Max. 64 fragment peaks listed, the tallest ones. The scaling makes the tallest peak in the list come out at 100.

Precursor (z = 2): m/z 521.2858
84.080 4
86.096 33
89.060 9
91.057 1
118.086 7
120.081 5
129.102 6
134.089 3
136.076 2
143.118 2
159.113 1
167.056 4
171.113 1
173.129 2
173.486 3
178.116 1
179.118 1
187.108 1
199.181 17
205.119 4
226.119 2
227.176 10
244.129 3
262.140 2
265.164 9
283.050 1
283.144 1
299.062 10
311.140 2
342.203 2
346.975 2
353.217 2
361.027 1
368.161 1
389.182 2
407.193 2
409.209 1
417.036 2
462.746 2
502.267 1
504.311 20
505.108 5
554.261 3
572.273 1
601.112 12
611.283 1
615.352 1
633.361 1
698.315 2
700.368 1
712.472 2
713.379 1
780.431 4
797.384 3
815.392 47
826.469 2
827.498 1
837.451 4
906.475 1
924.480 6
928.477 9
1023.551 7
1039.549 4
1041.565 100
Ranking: {"LLDKYFGSV": "99%"}
Modifications: none
Molecular formula: C50H76N10O14
Calculated monoisotopic mass: 1040.5542 Da
Explained intensity: 69%
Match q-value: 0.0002
Peak identities:
imm. K-NH3	84.080
imm. L/I	86.096
y1	118.086
imm. F	120.081
imm. Y	136.076
y2-H2O	187.108
a2	199.181
y2	205.119
b2	227.176
y3-H2O	244.129
y3	262.140
internal YF-CO	283.144
internal YF	311.140
b3	342.203
internal YFG	368.161
internal DKY	407.193
y4	409.209
b8++	462.746
y5-H2O	554.261
y5	572.273
b5-H2O	615.352
b5	633.361
y6	700.368
b6	780.431
y7-H2O	797.384
y7	815.392
b7	837.451
b8-H2O	906.475
b8	924.480
y8	928.477
parent	1041.565

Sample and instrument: This sample is of Homo sapiens origin. Sample details: run type: fraction series; strain: SK-N-MC expressing HLA-A*02:01; material: cells; health: Ewing sarcoma; treatment: untreated; extract: HLA class I peptides (bb7.2 immunoprecipitation); fraction: 4. Enzyme: none (no digestion step). Instrument used: Orbitrap Fusion.